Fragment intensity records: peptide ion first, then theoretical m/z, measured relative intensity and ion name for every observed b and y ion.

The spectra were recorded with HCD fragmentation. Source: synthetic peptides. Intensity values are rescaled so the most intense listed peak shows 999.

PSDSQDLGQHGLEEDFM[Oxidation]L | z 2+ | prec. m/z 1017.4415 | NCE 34
[
1608.677 = 327 "b15"
1493.650 = 230 "b14"
1364.608 = 234 "b13"
1291.562 = 183 "y11"
1235.565 = 218 "b12"
1122.481 = 251 "b11"
1106.482 = 154 "y9"
1065.460 = 310 "b10"
928.401 = 266 "b9"
804.842 = 858 "b15++"
800.342 = 235 "b8"
747.329 = 149 "b14++"
743.321 = 271 "b7"
682.807 = 232 "b13++"
630.237 = 999 "b6"
618.286 = 112 "b12++"
561.744 = 407 "b11++"
515.210 = 293 "b5"
426.206 = 195 "y3"
387.151 = 364 "b4"
300.119 = 996 "b3"
279.137 = 950 "y2"
185.092 = 551 "b2"
132.102 = 99 "y1"
]

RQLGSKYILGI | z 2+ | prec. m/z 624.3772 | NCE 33
[
1059.631 = 81 "b9"
946.547 = 972 "b8"
850.503 = 54 "y8"
833.463 = 897 "b7"
670.399 = 999 "b6"
558.830 = 87 "b10++"
542.305 = 387 "b5"
530.319 = 290 "b9++"
473.777 = 927 "b8++"
455.272 = 89 "b4"
417.235 = 865 "b7++"
398.251 = 219 "b3"
335.703 = 52 "b6++"
302.207 = 301 "y3"
285.167 = 90 "b2"
189.123 = 325 "y2"
132.102 = 244 "y1"
]

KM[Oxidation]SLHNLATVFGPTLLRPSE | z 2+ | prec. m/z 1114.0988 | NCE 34
[
1614.885 = 148 "y15"
1500.842 = 233 "y14"
1387.758 = 563 "y13"
1316.721 = 437 "y12"
1215.673 = 344 "y11"
1116.605 = 999 "y10"
1050.051 = 158 "y19++"
969.536 = 675 "y9"
948.530 = 180 "b17++"
912.515 = 251 "y8"
876.476 = 357 "y16++"
840.440 = 126 "b7"
727.356 = 143 "b6"
714.414 = 169 "y6"
613.313 = 150 "b5"
488.246 = 169 "y4"
332.145 = 165 "y3"
]

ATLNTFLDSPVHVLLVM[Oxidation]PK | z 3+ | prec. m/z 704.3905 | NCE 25
[
1610.897 = 4 "y14"
1463.829 = 13 "y13"
1350.745 = 31 "y12"
1235.718 = 31 "y11"
1148.686 = 50 "y10"
1051.633 = 7 "y9"
1020.564 = 16 "y18++"
970.040 = 315 "y17++"
963.478 = 9 "b9"
952.565 = 50 "y8"
913.498 = 861 "y16++"
876.446 = 21 "b8"
856.476 = 721 "y15++"
815.506 = 108 "y7"
805.952 = 999 "y14++"
761.419 = 20 "b7"
732.418 = 825 "y13++"
716.438 = 168 "y6"
675.876 = 475 "y12++"
648.833 = 11 "b12++"
648.335 = 50 "b6"
618.363 = 434 "y11++"
603.353 = 65 "y5"
574.847 = 128 "y10++"
526.320 = 6 "y9++"
501.267 = 137 "b5"
490.269 = 53 "y4"
476.786 = 105 "y8++"
400.219 = 124 "b4"
391.201 = 104 "y3"
286.176 = 22 "b3"
244.166 = 151 "y2"
173.092 = 267 "b2"
147.113 = 5 "y1"
]

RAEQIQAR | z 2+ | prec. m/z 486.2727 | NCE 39
[
815.437 = 573 "y7"
797.426 = 103 "b7"
744.400 = 284 "y6"
726.389 = 414 "b6"
615.357 = 405 "y5"
598.331 = 504 "b5"
487.299 = 110 "y4"
485.247 = 635 "b4"
374.215 = 113 "y3"
357.188 = 361 "b3"
246.156 = 95 "y2"
175.119 = 999 "y1"
]

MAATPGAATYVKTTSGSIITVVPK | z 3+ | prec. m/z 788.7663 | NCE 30
[
1592.926 = 31 "y15"
1429.862 = 74 "y14"
1330.794 = 117 "y13"
1202.699 = 145 "y12"
1117.126 = 92 "y23++"
1101.651 = 93 "y11"
1081.607 = 165 "y22++"
1046.088 = 112 "y21++"
1000.604 = 75 "y10"
995.565 = 999 "y20++"
947.038 = 75 "y19++"
913.572 = 45 "y9"
883.009 = 100 "y17++"
665.901 = 27 "y13++"
656.434 = 78 "y6"
543.350 = 94 "y5"
442.302 = 34 "y4"
375.170 = 377 "b4"
343.234 = 201 "y3"
274.122 = 740 "b3"
244.166 = 873 "y2"
203.085 = 641 "b2"
147.113 = 117 "y1"
]

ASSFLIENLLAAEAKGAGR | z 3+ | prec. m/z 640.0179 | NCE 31
[
1299.702 = 48 "y13"
1170.659 = 64 "y12"
943.532 = 313 "y10"
880.489 = 135 "y17++"
872.467 = 30 "b18++"
836.973 = 146 "y16++"
830.448 = 587 "y9"
763.438 = 578 "y15++"
759.411 = 326 "y8"
748.388 = 32 "b7"
706.896 = 999 "y14++"
688.374 = 129 "y7"
650.354 = 769 "y13++"
585.833 = 338 "y12++"
559.331 = 154 "y6"
528.812 = 160 "y11++"
506.261 = 118 "b5"
488.294 = 49 "y5"
472.270 = 155 "y10++"
415.728 = 79 "y9++"
393.177 = 78 "b4"
380.209 = 52 "y8++"
360.199 = 145 "y4"
303.178 = 25 "y3"
280.169 = 30 "y6++"
246.108 = 34 "b3"
232.140 = 38 "y2"
175.119 = 110 "y1"
159.076 = 116 "b2"
]

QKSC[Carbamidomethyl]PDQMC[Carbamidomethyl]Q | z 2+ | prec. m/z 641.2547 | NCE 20
[
1153.443 = 30 "y9"
1135.433 = 397 "b9"
1025.349 = 348 "y8"
975.402 = 373 "b8"
938.316 = 101 "y7"
844.362 = 219 "b7"
778.286 = 995 "y6"
716.303 = 169 "b6"
681.233 = 52 "y5"
601.276 = 34 "b5"
577.225 = 39 "y9++"
568.220 = 370 "b9++"
566.206 = 191 "y4"
504.223 = 423 "b4"
488.205 = 210 "b8++"
438.148 = 484 "y3"
344.193 = 72 "b3"
307.107 = 999 "y2"
257.161 = 76 "b2"
147.076 = 720 "y1"
]

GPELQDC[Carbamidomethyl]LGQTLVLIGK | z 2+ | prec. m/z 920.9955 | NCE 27
[
1694.878 = 12 "b16"
1686.909 = 44 "y15"
1637.857 = 163 "b15"
1557.867 = 121 "y14"
1524.773 = 167 "b14"
1444.783 = 464 "y13"
1411.689 = 236 "b13"
1316.724 = 754 "y12"
1312.620 = 131 "b12"
1201.697 = 372 "y11"
1199.536 = 78 "b11"
1098.488 = 89 "b10"
1041.667 = 279 "y10"
970.430 = 46 "b9"
928.583 = 736 "y9"
913.408 = 218 "b8"
892.485 = 55 "y16++"
871.561 = 97 "y8"
800.324 = 90 "b7"
779.437 = 128 "y14++"
743.503 = 192 "y7"
722.895 = 54 "y13++"
642.455 = 115 "y6"
640.294 = 240 "b6"
601.352 = 12 "y11++"
529.371 = 279 "y5"
525.267 = 266 "b5"
430.302 = 937 "y4"
397.208 = 329 "b4"
317.218 = 545 "y3"
284.124 = 718 "b3"
204.134 = 999 "y2"
155.081 = 179 "b2"
147.113 = 79 "y1"
]

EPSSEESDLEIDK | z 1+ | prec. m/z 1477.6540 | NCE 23
[
1348.611 = 999 "y12"
1331.548 = 601 "b12"
1251.559 = 966 "y11"
1216.522 = 943 "b11"
1103.438 = 855 "b10"
974.395 = 316 "b9"
948.452 = 164 "y8"
861.311 = 212 "b8"
819.409 = 270 "y7"
617.350 = 716 "y5"
530.209 = 218 "b5"
]